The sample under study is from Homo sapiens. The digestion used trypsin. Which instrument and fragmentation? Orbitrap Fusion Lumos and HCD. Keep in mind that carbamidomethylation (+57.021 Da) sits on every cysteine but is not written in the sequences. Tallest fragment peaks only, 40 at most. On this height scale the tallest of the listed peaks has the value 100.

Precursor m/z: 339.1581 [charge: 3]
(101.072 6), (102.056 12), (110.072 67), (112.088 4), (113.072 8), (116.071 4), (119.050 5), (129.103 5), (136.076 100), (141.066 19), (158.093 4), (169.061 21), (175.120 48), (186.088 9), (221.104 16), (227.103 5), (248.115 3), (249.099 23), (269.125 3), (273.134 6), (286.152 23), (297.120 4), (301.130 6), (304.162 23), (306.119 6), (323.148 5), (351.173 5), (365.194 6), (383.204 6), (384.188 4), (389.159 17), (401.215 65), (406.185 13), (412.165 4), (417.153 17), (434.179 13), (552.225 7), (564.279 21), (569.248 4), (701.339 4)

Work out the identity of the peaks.
101.07 = Q immonium | 102.06 = a1 | 110.07 = H immonium | 112.09 = R-NH3 immonium | 136.08 = Y immonium | 158.09 = y1-NH3 | 169.06 = b2-H2O | 175.12 = y1 | 186.09 = GQ internal | 227.10 = PE internal | 273.13 = HY-CO internal | 286.15 = y2-H2O | 297.12 = b3-H2O | 301.13 = HY internal | 304.16 = y2 | 323.15 = GQH internal | 351.17 = y5(2+) | 383.20 = y3-H2O | 384.19 = y3-NH3 | 401.22 = y3 | 434.18 = b4-H2O | 564.28 = y4 | 701.34 = y5

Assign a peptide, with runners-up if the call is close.
  EGQHYPER (prob. 99%)